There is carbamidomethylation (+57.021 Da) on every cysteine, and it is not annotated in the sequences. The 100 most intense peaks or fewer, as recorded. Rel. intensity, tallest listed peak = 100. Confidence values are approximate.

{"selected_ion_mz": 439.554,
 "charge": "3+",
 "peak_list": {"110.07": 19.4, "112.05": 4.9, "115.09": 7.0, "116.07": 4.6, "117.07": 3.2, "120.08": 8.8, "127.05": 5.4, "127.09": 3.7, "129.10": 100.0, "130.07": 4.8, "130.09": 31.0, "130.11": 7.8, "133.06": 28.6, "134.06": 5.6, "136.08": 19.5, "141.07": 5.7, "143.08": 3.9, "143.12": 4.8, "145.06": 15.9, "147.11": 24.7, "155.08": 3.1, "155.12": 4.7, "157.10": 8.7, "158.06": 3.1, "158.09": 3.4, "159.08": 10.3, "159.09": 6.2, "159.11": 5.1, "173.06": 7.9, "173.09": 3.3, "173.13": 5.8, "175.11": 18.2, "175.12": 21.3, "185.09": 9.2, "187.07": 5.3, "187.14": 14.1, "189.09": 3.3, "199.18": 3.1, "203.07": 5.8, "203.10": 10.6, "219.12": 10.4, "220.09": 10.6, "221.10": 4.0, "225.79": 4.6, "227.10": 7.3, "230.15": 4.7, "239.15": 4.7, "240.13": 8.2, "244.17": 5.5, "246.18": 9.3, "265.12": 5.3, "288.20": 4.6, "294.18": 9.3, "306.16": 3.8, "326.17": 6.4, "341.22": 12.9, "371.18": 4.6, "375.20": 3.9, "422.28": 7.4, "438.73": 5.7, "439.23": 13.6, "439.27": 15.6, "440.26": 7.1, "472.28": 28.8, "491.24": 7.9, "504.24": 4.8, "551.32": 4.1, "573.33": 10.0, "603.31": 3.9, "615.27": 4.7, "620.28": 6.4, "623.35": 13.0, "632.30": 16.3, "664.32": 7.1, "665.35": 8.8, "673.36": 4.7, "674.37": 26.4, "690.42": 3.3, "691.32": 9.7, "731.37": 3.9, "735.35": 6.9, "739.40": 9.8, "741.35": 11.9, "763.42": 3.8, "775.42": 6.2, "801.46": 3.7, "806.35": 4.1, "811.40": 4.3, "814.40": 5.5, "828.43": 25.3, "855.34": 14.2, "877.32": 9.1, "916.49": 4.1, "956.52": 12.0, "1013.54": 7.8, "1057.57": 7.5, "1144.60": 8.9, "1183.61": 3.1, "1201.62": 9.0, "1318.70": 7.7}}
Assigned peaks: 120.08 imm(F), 129.10 y1-H2O+, 130.09 y1-NH3+, 130.11 y1-H2O+ iso1, 136.08 imm(Y), 145.06 a2+, 147.11 y1+, 173.06 b2+, 294.18 y2+, 422.28 y3+, 551.32 y4+, 811.40 y6-NH3+, 828.43 y6+, 956.52 y7+, 1057.57 y8+, 1144.60 y9+, 1183.61 y10-H2O+, 1201.62 y10+
Potential peptides:
1) DGSTKYNEKFK: very strong
Elemental formula: C58H89N15O20
Share of listed intensity explained: 32%
Bonds covered: 9 of 10
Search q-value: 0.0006

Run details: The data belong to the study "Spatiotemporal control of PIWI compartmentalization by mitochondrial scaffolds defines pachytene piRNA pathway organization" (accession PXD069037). The origin of the sample is Mus musculus. Testis lysates immunoprecipitated with anti-ASZ1 or rabbit IgG on Protein A agarose; SDS elution, SP3 trypsin digestion; C18 PepMap 35-min gradient; Q Exactive HF-X, top-10 HCD DDA. Sample details: material: testis; genotype: wild type; time: adult; extract: immunoprecipitate. Proteins were digested with trypsin. Peaks come from MaxQuant's processed lists, in which most multiply charged fragments are given as 1+.